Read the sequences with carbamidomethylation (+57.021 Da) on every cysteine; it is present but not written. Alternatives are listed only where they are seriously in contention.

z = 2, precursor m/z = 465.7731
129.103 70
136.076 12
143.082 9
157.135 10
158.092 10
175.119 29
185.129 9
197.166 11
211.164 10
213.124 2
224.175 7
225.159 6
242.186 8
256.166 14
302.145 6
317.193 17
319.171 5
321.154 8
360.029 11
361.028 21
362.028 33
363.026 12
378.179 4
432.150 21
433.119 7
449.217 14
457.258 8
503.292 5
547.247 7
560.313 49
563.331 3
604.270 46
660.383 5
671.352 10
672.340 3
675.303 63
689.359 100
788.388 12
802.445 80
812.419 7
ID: KLEGAISGR
Posterior probability: 0.99
Mods: none; Elemental formula: C39H71N13O13; Calculated mass: 929.5294 Da; Mass error: +2.4 ppm; Intensity explained: 45%; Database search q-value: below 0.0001; Protein's organism: Brucella abortus; Precursor neutral mass: 929.532 Da
Fragment matches: 157.135 int(AI-28), 158.092 y1-17, 175.119 y1, 185.129 int(AI), 224.175 b2-18, 225.159 b2-17, 242.186 b2, 302.145 y3-17, 319.171 y3, 457.258 p-17^2+, 503.292 y5, 560.313 y6, 671.352 y7-18, 689.359 y7, 802.445 y8

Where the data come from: The sample material stems from Brucella abortus. Sample details: strain: 104-M; material: cells. The protease here was trypsin. Recorded on Q Exactive.